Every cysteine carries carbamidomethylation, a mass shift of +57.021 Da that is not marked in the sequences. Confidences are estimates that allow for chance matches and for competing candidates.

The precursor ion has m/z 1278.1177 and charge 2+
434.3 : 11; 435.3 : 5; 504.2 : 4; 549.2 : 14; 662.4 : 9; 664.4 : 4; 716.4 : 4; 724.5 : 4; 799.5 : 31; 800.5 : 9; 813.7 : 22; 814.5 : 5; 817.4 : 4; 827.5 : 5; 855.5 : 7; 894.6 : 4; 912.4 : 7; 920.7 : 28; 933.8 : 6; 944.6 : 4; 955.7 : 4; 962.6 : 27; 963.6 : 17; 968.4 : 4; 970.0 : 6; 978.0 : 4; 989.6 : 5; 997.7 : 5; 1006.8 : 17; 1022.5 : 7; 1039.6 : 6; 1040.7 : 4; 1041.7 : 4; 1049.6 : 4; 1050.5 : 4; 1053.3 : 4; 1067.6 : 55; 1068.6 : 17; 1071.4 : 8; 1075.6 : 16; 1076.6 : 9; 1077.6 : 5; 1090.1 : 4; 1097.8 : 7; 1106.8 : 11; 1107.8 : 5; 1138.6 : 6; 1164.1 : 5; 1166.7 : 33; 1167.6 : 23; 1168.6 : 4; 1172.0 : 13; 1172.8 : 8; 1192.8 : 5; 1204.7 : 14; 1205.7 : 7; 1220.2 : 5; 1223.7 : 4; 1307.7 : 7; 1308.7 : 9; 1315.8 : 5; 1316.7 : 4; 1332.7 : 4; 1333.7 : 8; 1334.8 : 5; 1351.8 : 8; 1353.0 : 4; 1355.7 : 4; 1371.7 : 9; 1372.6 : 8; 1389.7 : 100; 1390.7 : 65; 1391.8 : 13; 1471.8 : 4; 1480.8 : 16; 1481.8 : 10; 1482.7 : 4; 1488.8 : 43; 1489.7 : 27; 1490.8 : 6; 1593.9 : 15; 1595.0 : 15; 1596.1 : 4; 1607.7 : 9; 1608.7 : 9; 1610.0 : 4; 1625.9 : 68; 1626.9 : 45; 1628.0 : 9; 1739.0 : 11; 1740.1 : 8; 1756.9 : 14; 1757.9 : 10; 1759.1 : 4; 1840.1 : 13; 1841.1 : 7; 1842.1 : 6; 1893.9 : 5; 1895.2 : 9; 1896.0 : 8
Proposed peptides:
- VLMAEGDTIHVGQEIYHIDDGSR 99%
Modifications: none
Calculated monoisotopic mass: 2554.2122 Da
Precursor mass error: +3.4 ppm
Share of listed intensity explained: 79%
Bonds covered: 18 of 22
From protein: Dihydrolipoyl dehydrogenase (pdhD, Q600F1)
Position in protein: 58-80
Organism: Mesomycoplasma hyopneumoniae
Precursor neutral mass: 2554.221 Da
Ion assignments: {"434.3": "y4", "549.2": "y5", "662.4": "y6", "716.4": "b7", "799.5": "y7", "800.5": "y7 M+1", "813.7": "y14^2", "817.4": "b8", "920.7": "y16^2", "944.6": "y8-H2O", "962.6": "y8", "963.6": "y8 M+1", "978.0": "y17^2", "1006.8": "y18^2", "1039.6": "a10", "1049.6": "b10-H2O", "1050.5": "b10-NH3", "1067.6": "b10", "1068.6": "b10 M+1", "1071.4": "y19^2", "1075.6": "y9", "1076.6": "y9 M+1", "1106.8": "y20^2", "1166.7": "b11", "1167.6": "b11 M+1", "1172.0": "y21^2", "1204.7": "y10", "1223.7": "b12", "1315.8": "y11-NH3", "1316.7": "y11-NH3 M+1", "1332.7": "y11", "1333.7": "b13-H2O", "1351.8": "b13", "1353.0": "b13 M+1", "1371.7": "y12-H2O", "1372.6": "y12-H2O M+1", "1389.7": "y12", "1390.7": "y12 M+1", "1471.8": "y13-NH3", "1480.8": "b14", "1481.8": "b14 M+1", "1488.8": "y13", "1489.7": "y13 M+1", "1593.9": "b15", "1595.0": "b15 M+1", "1625.9": "y14", "1626.9": "y14 M+1", "1739.0": "y15", "1740.1": "y15 M+1", "1756.9": "b16", "1757.9": "b16 M+1", "1840.1": "y16", "1841.1": "y16 M+1", "1893.9": "b17"}

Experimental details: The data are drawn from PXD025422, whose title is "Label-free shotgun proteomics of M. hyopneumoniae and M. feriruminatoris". Species listed for the study: Mesomycoplasma hyopneumoniae 232 and Mycoplasma feriruminatoris. The sample: strain: 232; material: cells; medium: Hayflick medium without glucose with 0.5% sodium pyruvate; time: 48 h growth. Protein cleavage by trypsin. Fragmentation by CID; spectra measured on LTQ Orbitrap Velos. Expect fragment mass errors of up to 0.5 m/z.